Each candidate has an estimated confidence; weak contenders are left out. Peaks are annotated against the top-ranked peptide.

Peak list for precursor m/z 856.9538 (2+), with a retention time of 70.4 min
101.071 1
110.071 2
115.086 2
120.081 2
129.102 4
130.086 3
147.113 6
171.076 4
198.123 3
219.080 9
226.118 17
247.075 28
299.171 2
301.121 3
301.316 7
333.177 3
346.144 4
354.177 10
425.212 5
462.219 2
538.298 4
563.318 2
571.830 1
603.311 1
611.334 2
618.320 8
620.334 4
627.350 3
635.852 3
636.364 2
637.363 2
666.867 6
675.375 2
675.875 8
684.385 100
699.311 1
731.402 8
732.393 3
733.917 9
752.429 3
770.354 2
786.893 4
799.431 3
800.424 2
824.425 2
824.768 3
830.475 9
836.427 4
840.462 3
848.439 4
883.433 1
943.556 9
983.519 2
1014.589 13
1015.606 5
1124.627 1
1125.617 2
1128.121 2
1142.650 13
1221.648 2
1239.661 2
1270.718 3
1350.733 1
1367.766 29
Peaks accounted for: 684.385 -> y12++ | 1367.766 -> y12+ | 247.075 -> b2+ | 226.118 -> int PQ | 1014.589 -> y9+ | 1142.650 -> y10+ | 354.177 -> int PQQ | 943.556 -> y8+ | 219.080 -> a2+ | 733.917 -> y13++ | 830.475 -> y7+ | 731.402 -> y6+ | 675.875 -> y12-NH3++ | 618.320 -> y5+ | 147.113 -> y1+ | 425.212 -> int PQQA | 346.144 -> b3+ | 129.102 -> y1-H2O+ | 848.439 -> precursor-NH3++ | 538.298 -> int PQQAL | 627.350 -> y11-NH3++ | 1270.718 -> y11+ | 130.086 -> y1-NH3+ | 635.852 -> y11++ | 333.177 -> y3+ | 198.123 -> int PQ-CO | 799.431 -> y14++ | 675.375 -> y12-H2O++ | 1125.617 -> y10-NH3+ | 637.363 -> int PQQALV | 462.219 -> y4+ | 563.318 -> y10-NH3++ | 770.354 -> b7+ | 101.071 -> imm(Q) | 699.311 -> b6+ | 1124.627 -> y10-H2O+ | 883.433 -> b8+ | 1350.733 -> y12-NH3+ | 571.830 -> y10++
Call: N(deam)MVPQQALVIREGEK
Confidence: near certain, 99%
Calculated monoisotopic mass: 1711.8927 Da
Precursor mass error: +0.2 ppm
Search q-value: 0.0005
Measured neutral mass: 1711.893 Da
Order taken from the database: G13-E14

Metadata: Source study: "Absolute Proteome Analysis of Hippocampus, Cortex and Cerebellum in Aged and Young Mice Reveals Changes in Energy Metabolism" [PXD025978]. The sample comes from Mus musculus. The digest was prepared with trypsin. Which instrument and fragmentation? Q Exactive HF and HCD.